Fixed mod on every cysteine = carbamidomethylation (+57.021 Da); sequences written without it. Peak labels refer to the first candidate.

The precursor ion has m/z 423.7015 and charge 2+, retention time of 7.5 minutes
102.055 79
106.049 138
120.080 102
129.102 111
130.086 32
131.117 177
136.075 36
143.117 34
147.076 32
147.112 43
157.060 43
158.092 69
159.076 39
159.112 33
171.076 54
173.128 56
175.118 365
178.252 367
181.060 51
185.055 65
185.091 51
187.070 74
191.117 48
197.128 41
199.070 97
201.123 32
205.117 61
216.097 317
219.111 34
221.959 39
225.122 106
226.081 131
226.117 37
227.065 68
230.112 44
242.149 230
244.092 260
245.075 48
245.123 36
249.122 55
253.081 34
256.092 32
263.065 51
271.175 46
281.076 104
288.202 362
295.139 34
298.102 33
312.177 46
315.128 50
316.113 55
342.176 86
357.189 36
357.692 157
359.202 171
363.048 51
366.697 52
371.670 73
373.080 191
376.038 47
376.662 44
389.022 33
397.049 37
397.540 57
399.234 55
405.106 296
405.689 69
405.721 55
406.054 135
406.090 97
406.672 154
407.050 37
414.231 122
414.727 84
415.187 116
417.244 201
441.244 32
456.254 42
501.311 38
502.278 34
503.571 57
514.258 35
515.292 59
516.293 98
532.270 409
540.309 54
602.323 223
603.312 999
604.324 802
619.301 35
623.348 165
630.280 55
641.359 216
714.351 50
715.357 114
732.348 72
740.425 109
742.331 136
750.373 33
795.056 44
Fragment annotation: y1 +R (175.118) | y2 +L (288.202) | y3 +E (417.244) | y4 +D (532.270) | y5 +A (603.312) | y6 +E (732.348) | b2 +NE (244.092) | b3 +A (315.128) | y1-NH3 (158.092) | y2-NH3 (271.175) | y3-H2O (399.234) | y4-H2O (514.258) | b2-H2O (226.081) | b2-NH3 (227.065) | b3-NH3 (298.102) | a2 (216.097) | p-NH3++ (415.187) | int. EAD (316.113) | immonium E (102.055)
Suggested sequence: NEADELR
Confidence in the match: 0.99
Other candidates: none close
Modified residues: none
Formula: C33H55N11O15
Error: +0.6 ppm
Cleavages seen: 6 of 6
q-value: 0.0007
Organism: Homo sapiens

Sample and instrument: Organism: Homo sapiens. Proteolysis: trypsin. The peptide ions were fragmented by HCD; the mass spectrometer was Orbitrap Fusion Lumos.